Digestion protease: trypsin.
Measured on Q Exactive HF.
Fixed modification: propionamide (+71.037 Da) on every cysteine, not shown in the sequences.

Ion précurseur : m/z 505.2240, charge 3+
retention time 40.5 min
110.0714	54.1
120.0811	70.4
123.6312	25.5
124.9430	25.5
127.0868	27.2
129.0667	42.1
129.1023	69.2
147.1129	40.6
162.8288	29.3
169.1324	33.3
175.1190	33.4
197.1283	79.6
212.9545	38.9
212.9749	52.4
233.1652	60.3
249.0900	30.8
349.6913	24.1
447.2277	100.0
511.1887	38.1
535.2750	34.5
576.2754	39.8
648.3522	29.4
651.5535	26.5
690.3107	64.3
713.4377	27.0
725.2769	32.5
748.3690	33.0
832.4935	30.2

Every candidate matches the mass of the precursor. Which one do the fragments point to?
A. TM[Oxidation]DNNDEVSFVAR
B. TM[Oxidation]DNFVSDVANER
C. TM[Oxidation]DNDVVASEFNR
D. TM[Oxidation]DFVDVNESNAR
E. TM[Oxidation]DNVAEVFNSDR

Best fit: D
Number of matched b and y ions: 2 for A, 2 for B, 2 for C, 7 for D and 2 for E.

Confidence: firm, 99%
Labelled peaks: 120.0811 is imm(F) | 175.1190 is y1 | 249.0900 is b2 | 447.2277 is y4 | 511.1887 is b4 | 576.2754 is y5 | 690.3107 is y6 | 725.2769 is b6